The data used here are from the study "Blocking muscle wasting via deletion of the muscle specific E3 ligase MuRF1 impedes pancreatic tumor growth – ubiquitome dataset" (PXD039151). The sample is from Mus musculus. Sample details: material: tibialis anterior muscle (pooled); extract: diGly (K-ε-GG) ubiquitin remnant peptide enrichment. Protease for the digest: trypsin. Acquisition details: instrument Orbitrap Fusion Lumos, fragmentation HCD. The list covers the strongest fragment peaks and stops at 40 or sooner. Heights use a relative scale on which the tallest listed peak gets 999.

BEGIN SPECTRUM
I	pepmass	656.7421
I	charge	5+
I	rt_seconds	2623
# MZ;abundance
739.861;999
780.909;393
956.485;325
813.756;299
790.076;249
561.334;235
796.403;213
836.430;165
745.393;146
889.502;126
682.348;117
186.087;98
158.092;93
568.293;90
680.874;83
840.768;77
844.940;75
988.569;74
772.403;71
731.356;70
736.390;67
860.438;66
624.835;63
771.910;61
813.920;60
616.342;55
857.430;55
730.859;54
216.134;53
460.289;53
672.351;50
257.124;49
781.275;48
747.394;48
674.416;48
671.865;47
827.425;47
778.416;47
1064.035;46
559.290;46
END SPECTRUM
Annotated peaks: y3 (460.289), y4 (561.334), y5 (674.416), y7 (889.502), y8 (988.569), y11^2 (680.874), y12^2 (745.393), y13^2 (780.909), y14^2 (844.940), b7 (778.416), b10^2 (568.293), b11^2 (624.835), b12^2 (682.348), b13^2 (739.861), b14^2 (796.403), b15^2 (860.438), y11-H2O^2 (671.865), y11-NH3^2 (672.351), y12-H2O^2 (736.390), y13-H2O^2 (771.910), y13-NH3^2 (772.403), y14-NH3^2 (836.430), y18-H2O^2 (1064.035), b10-H2O^2 (559.290), b13-H2O^2 (730.859), b13-NH3^2 (731.356), internal QQ (257.124)
Best candidate: KALQEAHQQTLDDLQAEEDKVNTLTK(+114.04)AK
Certainty: leaning, 75%
Other candidates: KALQEAHQQTLDDLQAEEDKVNTLTKAK(+114.04) (doubtful, 25%)